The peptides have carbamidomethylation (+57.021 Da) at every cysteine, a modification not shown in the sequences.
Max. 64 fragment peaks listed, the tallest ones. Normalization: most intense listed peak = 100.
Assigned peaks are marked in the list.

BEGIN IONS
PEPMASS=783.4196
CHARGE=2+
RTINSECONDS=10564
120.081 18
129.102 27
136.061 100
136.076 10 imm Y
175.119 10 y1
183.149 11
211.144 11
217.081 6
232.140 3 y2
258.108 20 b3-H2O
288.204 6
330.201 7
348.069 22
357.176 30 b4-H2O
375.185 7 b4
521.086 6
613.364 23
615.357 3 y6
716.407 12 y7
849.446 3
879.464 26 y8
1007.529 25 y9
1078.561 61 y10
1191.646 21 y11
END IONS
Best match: STSVIAQYTAALQGR
Certainty: 0.99
Other contenders: -
Precursor error: +2.4 ppm
Intensity explained: 49%
Bond coverage: 8 of 14
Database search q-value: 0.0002
Protein: Transcriptional regulator, LysR family (PP_4668, Q88E00)
Protein positions: 228-242
Taxon: Pseudomonas putida

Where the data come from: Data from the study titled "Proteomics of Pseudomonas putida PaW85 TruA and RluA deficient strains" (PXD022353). Sampled organism(s): Pseudomonas putida KT2440. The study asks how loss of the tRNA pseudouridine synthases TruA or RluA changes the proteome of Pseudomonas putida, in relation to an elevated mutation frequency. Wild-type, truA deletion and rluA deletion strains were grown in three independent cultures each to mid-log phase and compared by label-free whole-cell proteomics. Cells grown in M9 glucose + casamino acids to mid-log (OD580 ~1.0); whole-cell proteome trypsin digested; label-free LC-MS/MS on Agilent 1200 nanoLC with LTQ Orbitrap XL; MaxQuant/Perseus quantification. Sample details: strain: PaW85 (KT2440 isogenic); material: whole cells; genotype: truA deletion; medium: M9 glucose + casamino acids; time: mid-log phase. The enzyme used for digestion was trypsin. Data acquired on LTQ Orbitrap XL.